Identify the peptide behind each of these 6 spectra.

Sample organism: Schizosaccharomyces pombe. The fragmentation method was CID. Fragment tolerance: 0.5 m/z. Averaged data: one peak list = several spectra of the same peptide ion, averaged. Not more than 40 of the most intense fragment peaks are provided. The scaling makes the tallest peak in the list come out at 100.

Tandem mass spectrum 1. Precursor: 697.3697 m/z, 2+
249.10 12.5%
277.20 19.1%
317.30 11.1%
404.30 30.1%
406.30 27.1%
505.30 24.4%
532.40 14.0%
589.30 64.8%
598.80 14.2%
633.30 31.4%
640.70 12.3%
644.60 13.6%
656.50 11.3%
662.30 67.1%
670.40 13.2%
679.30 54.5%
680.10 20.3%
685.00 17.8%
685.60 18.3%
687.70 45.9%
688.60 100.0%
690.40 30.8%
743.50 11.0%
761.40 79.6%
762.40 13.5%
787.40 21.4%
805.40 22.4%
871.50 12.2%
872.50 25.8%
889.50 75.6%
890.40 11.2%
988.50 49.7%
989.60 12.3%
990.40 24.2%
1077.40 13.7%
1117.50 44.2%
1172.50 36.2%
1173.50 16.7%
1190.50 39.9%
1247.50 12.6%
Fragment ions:
688.60 → parent-H2O^2
761.40 → y8
889.50 → y9
589.30 → y6
988.50 → y10
1117.50 → y11
1190.50 → b11
1172.50 → b11-H2O
633.30 → b5
690.40 → y7
404.30 → y4
406.30 → b3
872.50 → y9-NH3
505.30 → b4
990.40 → b9
805.40 → b7
787.40 → b7-H2O
277.20 → b2
1173.50 → b11-H2O isotope
532.40 → y5
1077.40 → b10
762.40 → y8 isotope
1247.50 → b12
249.10 → a2
989.60 → y10 isotope
871.50 → y9-H2O
890.40 → y9 isotope
317.30 → y3
Possible peptides: {"IYEVQATGQSIGK": "firm, 99%"}
Cleavages seen: 11 of 12

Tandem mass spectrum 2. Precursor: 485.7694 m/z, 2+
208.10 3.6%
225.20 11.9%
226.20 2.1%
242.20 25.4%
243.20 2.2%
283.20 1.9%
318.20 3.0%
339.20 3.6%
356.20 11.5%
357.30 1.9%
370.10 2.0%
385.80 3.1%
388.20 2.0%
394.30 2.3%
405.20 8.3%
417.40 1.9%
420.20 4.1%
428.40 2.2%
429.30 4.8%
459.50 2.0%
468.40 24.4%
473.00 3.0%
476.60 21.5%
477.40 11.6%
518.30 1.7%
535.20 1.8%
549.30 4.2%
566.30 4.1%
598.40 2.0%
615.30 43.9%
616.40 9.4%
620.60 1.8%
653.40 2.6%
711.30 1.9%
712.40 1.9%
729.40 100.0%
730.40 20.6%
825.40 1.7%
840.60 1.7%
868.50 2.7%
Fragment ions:
729.40 → y7
615.30 → y6
242.20 → b2
476.60 → parent-H2O^2
730.40 → y7 isotope
225.20 → b2-NH3
356.20 → b3
616.40 → y6 isotope
405.20 → y4
429.30 → y8^2
549.30 → b5-NH3
566.30 → b5
420.20 → y8-H2O^2
339.20 → b3-NH3
318.20 → y3
653.40 → b6
598.40 → y6-NH3
357.30 → b3 isotope
Possible peptides: {"LQNPLSGNK": "firm, 99%"}
Cleavages seen: 5 of 8

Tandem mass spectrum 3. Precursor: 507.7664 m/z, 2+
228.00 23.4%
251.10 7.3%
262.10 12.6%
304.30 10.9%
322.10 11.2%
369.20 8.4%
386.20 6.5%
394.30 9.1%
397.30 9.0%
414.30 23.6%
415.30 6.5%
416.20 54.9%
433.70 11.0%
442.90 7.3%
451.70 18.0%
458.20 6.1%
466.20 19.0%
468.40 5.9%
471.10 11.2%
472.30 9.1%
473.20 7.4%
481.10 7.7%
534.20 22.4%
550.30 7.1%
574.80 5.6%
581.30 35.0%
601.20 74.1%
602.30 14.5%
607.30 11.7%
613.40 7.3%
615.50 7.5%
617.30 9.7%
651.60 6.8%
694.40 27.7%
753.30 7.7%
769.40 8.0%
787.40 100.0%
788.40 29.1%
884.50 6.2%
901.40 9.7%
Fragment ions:
787.40 → y6
601.20 → y5
788.40 → y6 isotope
414.30 → b3
228.00 → b2
602.30 → y5 isotope
262.10 → y2
607.30 → b5-NH3
901.40 → y7
394.30 → y6^2
397.30 → b3-NH3
769.40 → y6-H2O
753.30 → b6
386.20 → a3
415.30 → b3 isotope
884.50 → y7-NH3
Possible peptides: {"INWPLEDK": "firm, 98%"}
Cleavages seen: 4 of 7

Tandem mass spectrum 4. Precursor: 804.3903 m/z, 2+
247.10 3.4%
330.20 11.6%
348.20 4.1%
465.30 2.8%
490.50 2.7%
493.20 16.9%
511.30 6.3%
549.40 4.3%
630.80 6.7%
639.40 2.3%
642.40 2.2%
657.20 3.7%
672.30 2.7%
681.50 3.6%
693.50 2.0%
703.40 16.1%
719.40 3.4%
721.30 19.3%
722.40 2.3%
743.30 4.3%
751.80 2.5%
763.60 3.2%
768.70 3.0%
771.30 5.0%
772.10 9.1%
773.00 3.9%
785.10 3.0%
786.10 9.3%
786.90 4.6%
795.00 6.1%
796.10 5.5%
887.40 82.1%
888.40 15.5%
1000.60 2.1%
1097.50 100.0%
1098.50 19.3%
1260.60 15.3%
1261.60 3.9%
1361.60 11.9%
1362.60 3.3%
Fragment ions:
1097.50 → y10
887.40 → y8
721.30 → b6
1098.50 → y10 isotope
493.20 → b4-H2O
703.40 → b6-H2O
888.40 → y8 isotope
1260.60 → y11
1361.60 → y12
330.20 → b3-H2O
630.80 → y11^2
511.30 → b4
549.40 → y10^2
348.20 → b3
1261.60 → y11 isotope
681.50 → y12^2
247.10 → b2
719.40 → y6
1362.60 → y12 isotope
672.30 → y12-H2O^2
722.40 → b6 isotope
1000.60 → y9
Possible peptides: {"M(+15.99)VTYPIPANDDSLR": "firm, 99%"}
Cleavages seen: 6 of 13

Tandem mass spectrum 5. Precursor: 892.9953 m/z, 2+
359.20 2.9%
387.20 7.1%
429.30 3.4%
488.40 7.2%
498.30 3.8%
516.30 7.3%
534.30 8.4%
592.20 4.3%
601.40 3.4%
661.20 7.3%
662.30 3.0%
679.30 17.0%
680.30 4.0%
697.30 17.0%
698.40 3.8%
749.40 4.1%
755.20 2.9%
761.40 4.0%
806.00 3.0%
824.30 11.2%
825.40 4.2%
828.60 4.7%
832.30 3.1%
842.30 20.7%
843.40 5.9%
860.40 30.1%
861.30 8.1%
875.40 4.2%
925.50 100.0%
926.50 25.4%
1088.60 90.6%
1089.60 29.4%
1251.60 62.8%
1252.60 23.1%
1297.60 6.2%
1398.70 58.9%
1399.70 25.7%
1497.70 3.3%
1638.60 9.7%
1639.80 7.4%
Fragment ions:
925.50 → y8
1088.60 → y9
1251.60 → y10
1398.70 → y11
860.40 → b7
1089.60 → y9 isotope
1399.70 → y11 isotope
926.50 → y8 isotope
1252.60 → y10 isotope
842.30 → b7-H2O
697.30 → b6
679.30 → b6-H2O
534.30 → b5
861.30 → b7 isotope
516.30 → b5-H2O
488.40 → y4
387.20 → b4
1297.60 → b11
828.60 → y7
749.40 → y12^2
698.40 → b6 isotope
601.40 → y5
832.30 → a7
806.00 → y13^2
359.20 → a4
Possible peptides: {"SSLVFYYPNLLDLLK": "firm, 99%"}
Cleavages seen: 9 of 14

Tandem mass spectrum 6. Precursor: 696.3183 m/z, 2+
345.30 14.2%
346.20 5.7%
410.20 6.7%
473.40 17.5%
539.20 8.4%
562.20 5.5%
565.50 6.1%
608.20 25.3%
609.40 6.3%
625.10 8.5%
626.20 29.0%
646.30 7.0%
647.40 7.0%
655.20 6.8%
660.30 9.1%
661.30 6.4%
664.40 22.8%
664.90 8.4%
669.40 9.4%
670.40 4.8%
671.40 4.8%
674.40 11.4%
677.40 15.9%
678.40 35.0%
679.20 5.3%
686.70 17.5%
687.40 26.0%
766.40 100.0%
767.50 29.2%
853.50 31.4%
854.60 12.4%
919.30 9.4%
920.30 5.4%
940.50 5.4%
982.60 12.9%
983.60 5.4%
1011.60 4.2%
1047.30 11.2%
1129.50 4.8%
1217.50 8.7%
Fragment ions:
766.40 → y7
853.50 → y8
767.50 → y7 isotope
626.20 → b5
687.40 → parent-H2O^2
608.20 → b5-H2O
473.40 → y4
345.30 → y3
982.60 → y9
854.60 → y8 isotope
1047.30 → b9
669.40 → y6
919.30 → b8
1217.50 → b11
539.20 → b4
410.20 → b3
565.50 → y10^2
983.60 → y9 isotope
920.30 → b8 isotope
670.40 → y6 isotope
1129.50 → y10
Possible peptides: {"M(+15.99)DM(+15.99)ESPPVQGIR": "firm, 99%"}
Cleavages seen: 8 of 11